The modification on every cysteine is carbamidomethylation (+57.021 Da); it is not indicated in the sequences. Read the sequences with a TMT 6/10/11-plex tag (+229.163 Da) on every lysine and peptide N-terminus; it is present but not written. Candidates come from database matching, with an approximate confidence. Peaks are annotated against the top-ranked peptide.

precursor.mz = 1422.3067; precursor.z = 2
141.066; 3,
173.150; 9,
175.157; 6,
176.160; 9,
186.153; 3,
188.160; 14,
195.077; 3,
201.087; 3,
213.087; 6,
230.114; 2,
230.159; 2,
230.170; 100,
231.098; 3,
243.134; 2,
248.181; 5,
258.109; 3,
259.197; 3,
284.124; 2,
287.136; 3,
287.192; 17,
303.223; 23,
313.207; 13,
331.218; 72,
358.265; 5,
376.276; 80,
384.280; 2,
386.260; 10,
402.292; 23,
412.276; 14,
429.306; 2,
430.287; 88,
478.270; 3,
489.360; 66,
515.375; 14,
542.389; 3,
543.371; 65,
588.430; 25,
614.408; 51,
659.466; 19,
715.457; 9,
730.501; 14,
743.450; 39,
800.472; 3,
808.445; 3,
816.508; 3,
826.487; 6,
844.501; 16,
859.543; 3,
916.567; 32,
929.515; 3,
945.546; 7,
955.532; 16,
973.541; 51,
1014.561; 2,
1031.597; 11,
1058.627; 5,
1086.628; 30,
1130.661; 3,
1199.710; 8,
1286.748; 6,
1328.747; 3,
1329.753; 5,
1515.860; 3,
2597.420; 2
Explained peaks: [(376.276, "y1"), (489.360, "y2"), (588.430, "y3"), (659.466, "y4"), (730.501, "y5"), (859.543, "y6"), (916.567, "y7"), (1031.597, "y8"), (1130.661, "y9"), (1286.748, "y11"), (1515.860, "y13"), (331.218, "b1"), (430.287, "b2"), (543.371, "b3"), (614.408, "b4"), (743.450, "b5"), (844.501, "b6"), (973.541, "b7"), (1086.628, "b8"), (1199.710, "b9"), (1328.747, "b10"), (358.265, "y1-H2O"), (1014.561, "y8-NH3"), (412.276, "b2-H2O"), (826.487, "b6-H2O"), (955.532, "b7-H2O"), (303.223, "a1"), (402.292, "a2"), (515.375, "a3"), (715.457, "a5"), (816.508, "a6"), (945.546, "a7"), (1058.627, "a8"), (201.087, "AE internal"), (213.087, "ET-H2O internal"), (230.114, "TQ internal"), (231.098, "ET internal"), (243.134, "EI internal"), (258.109, "GEA internal"), (287.136, "TQG internal"), (230.170, "whole tag"), (1329.753, "b10 M+1")]
Best hit: TVIAETEILETQGVVDGEAAVLK
Assignment confidence: secure, 99%
Calculated mass: 2842.5945 Da
Mass error: +1.5 ppm
Cleavages seen: 20 of 22
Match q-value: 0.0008
From protein: EH domain-binding protein 1-like protein 1 (Ehbp1l1, Q99MS7)
Residues: 662-684

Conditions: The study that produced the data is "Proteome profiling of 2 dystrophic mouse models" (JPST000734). The sample comes from Mus musculus. Experimental condition: strain: C57BL/6 background; material: tibialis anterior muscle; health: mixed: healthy and Duchenne muscular dystrophy models; multiplexed genotypes: wild type, mdx, mdx52 (3 mice each); fraction: IEF fraction 14. Peptides were generated by digestion with trypsin. The fragmentation method was HCD, and the measurements were made on Q Exactive.